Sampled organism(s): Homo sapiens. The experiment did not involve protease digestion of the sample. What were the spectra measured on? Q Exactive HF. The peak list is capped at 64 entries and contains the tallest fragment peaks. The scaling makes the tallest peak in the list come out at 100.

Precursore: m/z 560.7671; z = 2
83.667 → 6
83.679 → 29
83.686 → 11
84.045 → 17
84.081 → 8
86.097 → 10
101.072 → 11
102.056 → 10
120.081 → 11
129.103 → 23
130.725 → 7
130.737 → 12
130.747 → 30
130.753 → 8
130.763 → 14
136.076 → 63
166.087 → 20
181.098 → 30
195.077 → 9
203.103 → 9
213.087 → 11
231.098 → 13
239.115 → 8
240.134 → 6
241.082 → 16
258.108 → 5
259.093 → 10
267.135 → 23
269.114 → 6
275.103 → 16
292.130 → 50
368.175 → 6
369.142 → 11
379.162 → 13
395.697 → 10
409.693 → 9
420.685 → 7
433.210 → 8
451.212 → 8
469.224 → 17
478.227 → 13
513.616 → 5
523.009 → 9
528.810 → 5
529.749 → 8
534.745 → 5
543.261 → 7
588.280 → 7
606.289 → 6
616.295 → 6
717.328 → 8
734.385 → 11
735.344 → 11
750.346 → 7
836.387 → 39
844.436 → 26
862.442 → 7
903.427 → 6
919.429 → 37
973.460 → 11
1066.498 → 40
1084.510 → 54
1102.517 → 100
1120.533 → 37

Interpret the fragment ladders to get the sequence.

Since the precursor at m/z 560.7671 has charge 2+, its neutral mass is 1119.520 Da.

From the C-terminus, the y series, with water plus one proton (19.018) as its origin:
y1 166.087: +147.069 = F
y2 267.135: +101.048 = T
y? 606.289: +339.154 = a gap (residues unknown)
y? 734.385: +128.096 = K
y? 862.442: +128.057 = Q
MH+ exceeds the last y ion by 258.08, corresponding to perhaps E + E

b ladder, starting at 1.007 for a proton, read from the N-terminus:
b2 259.093: +258.086 = perhaps E + E
b? 616.295: +357.202 = a gap (residues unknown)

b 616.295 plus y 606.289 differs from the neutral mass plus two protons by 101.05 = T
b 616.295 plus y 267.135 differs from the neutral mass plus two protons by 238.10 = possibly H + T

That gives {258.086}QKT{238.10}TF; these steps do not settle the rest.

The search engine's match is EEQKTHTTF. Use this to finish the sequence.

The gap of 258.086 is EE, calculated 258.085.
The gap of 238.10 is HT, calculated 238.107.
Calculated mass 1119.520 Da; observed 1119.520 Da.

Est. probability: 99%
Marked peaks:
836.387 b7-H2O
1120.533 p
844.436 y7-H2O
267.135 y2
166.087 y1
469.224 b8-H2O++
84.045 immonium E-H2O
241.082 b2-H2O
231.098 a2
478.227 b8++
101.072 immonium Q
120.081 immonium F
735.344 b6-H2O
369.142 b3-H2O
734.385 y6
102.056 a1
259.093 b2
84.081 immonium K-NH3
862.442 y7
588.280 y5-H2O
606.289 y5
616.295 b5